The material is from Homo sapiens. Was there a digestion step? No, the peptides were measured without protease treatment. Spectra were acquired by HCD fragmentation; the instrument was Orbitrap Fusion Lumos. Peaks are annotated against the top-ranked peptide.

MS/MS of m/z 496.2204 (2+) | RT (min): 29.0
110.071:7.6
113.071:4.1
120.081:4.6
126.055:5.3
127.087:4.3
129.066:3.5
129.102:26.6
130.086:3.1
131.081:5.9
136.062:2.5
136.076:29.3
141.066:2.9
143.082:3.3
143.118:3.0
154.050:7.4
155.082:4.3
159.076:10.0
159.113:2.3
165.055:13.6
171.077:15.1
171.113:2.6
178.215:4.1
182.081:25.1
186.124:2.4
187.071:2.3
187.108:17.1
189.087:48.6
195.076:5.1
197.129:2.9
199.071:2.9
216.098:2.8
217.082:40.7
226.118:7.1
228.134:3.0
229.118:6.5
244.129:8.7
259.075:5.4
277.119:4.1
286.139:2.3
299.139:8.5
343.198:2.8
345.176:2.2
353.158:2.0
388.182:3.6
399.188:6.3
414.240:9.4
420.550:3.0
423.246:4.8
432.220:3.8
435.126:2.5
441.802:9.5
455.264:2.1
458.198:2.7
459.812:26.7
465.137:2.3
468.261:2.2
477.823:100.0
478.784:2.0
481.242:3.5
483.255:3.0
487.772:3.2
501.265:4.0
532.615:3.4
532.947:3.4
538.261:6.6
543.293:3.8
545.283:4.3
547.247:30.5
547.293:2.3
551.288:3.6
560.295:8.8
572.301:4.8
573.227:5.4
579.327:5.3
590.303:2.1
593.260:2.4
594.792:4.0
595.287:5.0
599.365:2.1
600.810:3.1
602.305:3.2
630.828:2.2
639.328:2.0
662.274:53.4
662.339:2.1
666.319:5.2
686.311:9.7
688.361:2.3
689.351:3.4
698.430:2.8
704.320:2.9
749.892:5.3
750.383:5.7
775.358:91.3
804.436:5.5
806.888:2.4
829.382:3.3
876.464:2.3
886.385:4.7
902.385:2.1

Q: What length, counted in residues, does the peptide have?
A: Number of residues: 9.

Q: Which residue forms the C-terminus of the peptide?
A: Alanine [A].

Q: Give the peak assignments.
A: y4 at 432.22, y5 +D at 547.25, y6 +D at 662.27, y7 +L at 775.36, y7(2+) at 388.18, b2 +SE at 217.08, b8 at 902.39, y2-18 at 187.07, y8-18 at 886.39, b2-18 at 199.07, a2 at 189.09, DDRA internal at 458.20

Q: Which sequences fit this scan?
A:
#1 SELDDRADA (confident, 99%)